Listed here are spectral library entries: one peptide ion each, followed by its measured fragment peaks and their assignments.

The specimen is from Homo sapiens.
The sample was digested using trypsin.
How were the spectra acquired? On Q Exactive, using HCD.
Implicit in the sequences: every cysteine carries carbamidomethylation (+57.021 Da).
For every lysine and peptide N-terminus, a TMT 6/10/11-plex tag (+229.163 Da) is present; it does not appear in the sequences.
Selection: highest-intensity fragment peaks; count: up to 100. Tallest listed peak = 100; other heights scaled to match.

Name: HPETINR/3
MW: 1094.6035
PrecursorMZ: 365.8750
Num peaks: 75
120.081 2
143.118 1
149.023 1
156.077 1
157.108 2 y1-H2O
157.126 3
158.092 3 y1-NH3
164.290 1
167.092 2
169.134 1
170.121 32
173.150 12
175.119 30 y1
175.156 6
176.160 12
183.113 1
184.118 6 b1++
185.116 1
186.153 1
187.144 9
188.160 6
195.076 1
198.984 1
199.108 20
205.495 1
210.086 1
212.103 2
213.087 3
215.139 2
219.416 1
227.102 9
228.135 1
229.167 3
230.170 100 cleaved tag
230.195 1
238.082 1
247.197 1
248.181 19
249.098 2
254.124 2
255.108 7
256.941 1
272.135 16 y2-NH3
283.168 9
289.161 9 y2
289.207 3
293.051 2
297.166 3 b3++
309.781 1
310.140 5 internal PET-H2O
313.245 2
328.150 2 internal PET
339.234 29 a1
340.567 1
345.196 3
376.275 7
385.220 2 y3-NH3
402.246 9 y3
407.167 1
420.009 2
428.235 5
431.236 2
432.227 3
443.769 6
451.771 1
454.262 2
459.267 3
483.304 2
486.266 2 y4-NH3
503.293 39 y4
533.277 2
593.319 2 b3
614.326 13 y5-H2O
632.335 29 y5
729.394 3 y6
Estimated probability: 0.99

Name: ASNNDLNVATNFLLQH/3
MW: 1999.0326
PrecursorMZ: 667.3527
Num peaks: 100
120.081 8 F immonium
141.103 2
156.077 21 y1
169.097 2
183.113 2
186.124 6 internal NV-CO
201.124 2
212.067 3
214.119 3 internal NV
216.099 8 internal TN
220.120 2
221.104 4
228.135 4 internal LN
230.171 24 cleaved tag
233.165 2 internal FL-CO
234.124 5 internal NF-CO
242.151 2 internal LQ
248.115 5
248.181 15
249.099 10
261.160 3 internal FL
262.119 5 internal NF
266.125 7 y2-H2O
267.109 16 y2-NH3
269.125 3 internal ATN-H2O
273.213 5 a1
284.136 4 y2
287.136 4 internal ATN
299.099 2
301.208 21 b1
308.667 5
315.260 2
318.146 2
343.255 4
349.154 4
351.712 2
357.667 5
359.029 2
360.246 3 a2
362.183 2
363.167 8 internal TNF
365.708 2
366.181 7
370.230 3 b2-H2O
375.203 6 internal NFL
376.277 16
382.693 3
388.240 13 b2
391.207 2
397.099 3
397.220 9 y3
405.267 2
406.210 3
416.194 2
422.723 2
423.223 4
434.205 5 internal ATNF
473.330 4
474.289 2 a3
476.251 2 internal TNFL
502.285 22 b3
505.319 2
506.319 3
510.306 4 y4
523.346 6
529.279 7
530.265 2
547.290 3
581.959 2
588.335 3 a4
593.351 4
599.299 3 b4-NH3
606.348 2
616.326 14 b4
620.400 2
637.390 3
643.981 7
657.374 2 y5
659.368 5
686.995 6
713.345 3 b5-H2O
714.329 9 b5-NH3
730.351 3
731.354 100 b5
734.406 3
751.431 3
771.421 2 y6
816.445 2 a6
844.437 15 b6
847.489 2
872.438 4
913.461 2
930.486 3 a7
941.453 4 b7-NH3
943.503 3 y8
958.481 21 b7
965.468 10
1029.990 7
1080.023 3
1118.537 3
Estimated probability: 0.99